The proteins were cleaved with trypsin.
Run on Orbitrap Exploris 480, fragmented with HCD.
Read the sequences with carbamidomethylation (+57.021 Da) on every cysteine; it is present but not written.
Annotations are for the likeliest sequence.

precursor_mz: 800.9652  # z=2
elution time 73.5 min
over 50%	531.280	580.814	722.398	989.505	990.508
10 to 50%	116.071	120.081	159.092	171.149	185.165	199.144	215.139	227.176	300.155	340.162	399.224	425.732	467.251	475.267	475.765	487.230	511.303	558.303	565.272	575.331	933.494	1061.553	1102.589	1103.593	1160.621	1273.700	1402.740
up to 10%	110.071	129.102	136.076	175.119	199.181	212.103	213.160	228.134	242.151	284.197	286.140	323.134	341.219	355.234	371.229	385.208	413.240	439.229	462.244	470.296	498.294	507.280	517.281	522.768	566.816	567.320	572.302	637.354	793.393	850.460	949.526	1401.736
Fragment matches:
y_1: 116.07
y_2: 215.14
b_2: 212.10
b_4: 462.24
b_5: 575.33
b_6: 722.40
b_8: 933.49
b_8²⁺: 467.25
b_9: 1061.55
b_9²⁺: 531.28
b_10: 1160.62
b_10²⁺: 580.81
b_11: 1273.70
b_11²⁺: 637.35
b_5-NH3: 558.30
b_9-NH3²⁺: 522.77
b_10-NH3²⁺: 572.30
internal VI-CO: 185.17
internal LI-CO: 199.18
internal VI: 213.16
internal LI: 227.18
internal QV: 228.13
internal PNQ: 340.16
internal QVI: 341.22
internal PNQV: 439.23
internal FPNQ: 487.23
internal HLIF: 511.30
imm. H: 110.07
imm. F: 120.08
Putative IDs: {"NPHLIFPNQVILVP": 0.99}
PTMs: none
Formula: C77H121N19O18
Monoisotopic mass: 1599.9137 Da
Precursor error: +1.3 ppm
Bond coverage: 10 of 13
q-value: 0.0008
Precursor neutral mass: 1599.916 Da
Residues the ladder does not order: N1-P2, H3-L4, P7-N8
Probably co-isolated: VVEGLLPVLDNFER [z=2] - y_1 175.12, b_2 199.14, b_4 385.21, b_5 498.29, y_4 565.27, y_8 989.51, y_9 1102.59, y_12 1401.74